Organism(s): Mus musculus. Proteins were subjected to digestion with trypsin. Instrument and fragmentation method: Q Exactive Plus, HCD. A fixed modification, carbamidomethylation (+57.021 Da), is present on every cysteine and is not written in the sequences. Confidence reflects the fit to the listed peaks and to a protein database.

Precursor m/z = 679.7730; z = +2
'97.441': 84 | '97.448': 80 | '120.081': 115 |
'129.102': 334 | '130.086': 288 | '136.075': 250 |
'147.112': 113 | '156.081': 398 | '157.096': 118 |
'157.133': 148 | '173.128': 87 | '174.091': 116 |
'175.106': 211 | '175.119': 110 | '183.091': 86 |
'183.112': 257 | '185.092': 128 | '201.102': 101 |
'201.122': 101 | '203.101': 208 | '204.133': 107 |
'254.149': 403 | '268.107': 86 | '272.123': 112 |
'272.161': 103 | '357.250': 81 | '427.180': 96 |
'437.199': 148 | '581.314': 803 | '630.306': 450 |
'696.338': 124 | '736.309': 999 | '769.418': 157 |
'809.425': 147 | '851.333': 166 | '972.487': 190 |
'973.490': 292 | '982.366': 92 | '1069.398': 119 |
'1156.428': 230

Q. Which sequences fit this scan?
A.
- TTSSMDPSDMMR - 0.99

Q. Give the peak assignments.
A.
* 175.106 = a2
* 175.119 = y1
* 185.092 = b2-H2O
* 203.101 = b2
* 272.123 = b3-H2O
* 437.199 = y3
* 736.309 = y6
* 851.333 = y7
* 982.366 = y8
* 1069.398 = y9
* 1156.428 = y10

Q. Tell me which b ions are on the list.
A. b2.

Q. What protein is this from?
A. MAP/microtubule affinity-regulating kinase 3 (Mark3, Q03141), residues 666 to 677.

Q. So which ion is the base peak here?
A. Identity of m/z 736.309: y6 - the last 6 residues (PSDMMR), charge 1+.

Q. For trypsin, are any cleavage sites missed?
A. There are none.